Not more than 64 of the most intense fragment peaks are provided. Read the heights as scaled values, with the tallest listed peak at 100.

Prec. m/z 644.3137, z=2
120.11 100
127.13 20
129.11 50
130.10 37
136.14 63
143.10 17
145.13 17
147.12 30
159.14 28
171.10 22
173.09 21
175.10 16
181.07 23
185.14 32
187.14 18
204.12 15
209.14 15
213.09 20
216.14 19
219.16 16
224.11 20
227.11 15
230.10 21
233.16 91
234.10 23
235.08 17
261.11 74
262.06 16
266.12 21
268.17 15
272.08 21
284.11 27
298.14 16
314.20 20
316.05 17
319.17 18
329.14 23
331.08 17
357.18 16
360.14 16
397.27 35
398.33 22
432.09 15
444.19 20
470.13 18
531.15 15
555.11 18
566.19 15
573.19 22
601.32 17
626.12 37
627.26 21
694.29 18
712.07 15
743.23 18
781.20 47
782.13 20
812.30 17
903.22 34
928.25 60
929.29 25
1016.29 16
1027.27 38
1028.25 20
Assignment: FLVFSYSC(cam)HK
Confidence in the match: confident, 99%
Modified residues: carbamidomethylation on C8; Theoretical neutral mass: 1286.6118 Da; Mass error: +0.8 ppm; Bond coverage: 8 of 9
Fragment annotation: 129.11 y1-H2O | 136.14 Imm-Y | 147.12 y1 | 233.16 a2 | 261.11 b2 | 266.12 y2-H2O | 284.11 y2 | 360.14 b3 | 444.19 y3 | 531.15 y4 | 694.29 y5 | 781.20 y6 | 782.13 y6 isotope | 928.25 y7 | 929.29 y7 isotope | 1027.27 y8 | 1028.25 y8 isotope

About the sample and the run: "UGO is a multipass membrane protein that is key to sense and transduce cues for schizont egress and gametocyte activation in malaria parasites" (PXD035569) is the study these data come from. The material is from Plasmodium berghei anka. Experimental condition: strain: ANKA; material: purified gametocytes; extract: co-immunoprecipitation, on-bead trypsin digest. The peptides were measured on Orbitrap Fusion Lumos. Low-resolution MS/MS; allow 0.5 m/z on fragment masses.